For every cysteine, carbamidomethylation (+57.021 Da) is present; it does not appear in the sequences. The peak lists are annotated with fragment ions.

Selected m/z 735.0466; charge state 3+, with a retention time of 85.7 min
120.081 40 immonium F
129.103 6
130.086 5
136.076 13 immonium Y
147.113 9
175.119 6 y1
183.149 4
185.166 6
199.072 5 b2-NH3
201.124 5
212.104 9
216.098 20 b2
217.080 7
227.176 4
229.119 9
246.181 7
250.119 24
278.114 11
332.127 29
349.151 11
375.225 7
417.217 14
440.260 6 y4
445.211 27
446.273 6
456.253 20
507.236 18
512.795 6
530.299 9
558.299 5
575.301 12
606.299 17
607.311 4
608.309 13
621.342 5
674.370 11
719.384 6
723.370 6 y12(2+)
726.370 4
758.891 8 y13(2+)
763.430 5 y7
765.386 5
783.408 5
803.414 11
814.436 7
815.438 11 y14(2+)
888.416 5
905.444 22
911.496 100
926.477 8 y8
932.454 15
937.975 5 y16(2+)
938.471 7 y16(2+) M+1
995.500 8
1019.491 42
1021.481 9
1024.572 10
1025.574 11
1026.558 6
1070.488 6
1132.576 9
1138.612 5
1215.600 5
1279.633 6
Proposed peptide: SQLNMLACFLVYHSVPAPR
Posterior probability: 99%
Runners-up: none in contention
Modifications: only the fixed ones
Elemental formula: C99H155N27O26S2
Theoretical neutral mass: 2202.1078 Da
Precursor error: +4.6 ppm
Intensity explained: 19%
Backbone bonds with an ion: 9 of 18
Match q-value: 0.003
Protein's organism: Mus musculus
Measured neutral mass: 2202.118 Da
Stretches of unproven order: S1-Q2, N4-M5, C8-V11, H13-V15, P16-P18
Looks chimeric with: NYASASLSEFLSEEVEAEVK, charge 3, m/z 734.69; its peaks: 147.113 y1 | 246.181 y2 | 278.114 b2 | 349.151 b3 | 375.225 y3 | 575.301 y5 | 674.370 y6 | 803.414 y7 | 932.454 y8 | 1019.491 y9 | 1070.488 b10 | 1132.576 y10

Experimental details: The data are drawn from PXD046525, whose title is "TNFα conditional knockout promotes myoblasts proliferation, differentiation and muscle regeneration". The biological material was derived from Mus musculus. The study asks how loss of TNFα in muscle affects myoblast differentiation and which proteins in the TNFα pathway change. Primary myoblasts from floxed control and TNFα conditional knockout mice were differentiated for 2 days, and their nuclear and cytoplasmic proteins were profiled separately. Sample details: material: primary myoblasts; genotype: floxed control (Tnf flox); time: 2 days differentiation; extract: nuclear protein fraction. Protein digestion was performed with trypsin. Run on Orbitrap Exploris 480, fragmented with HCD.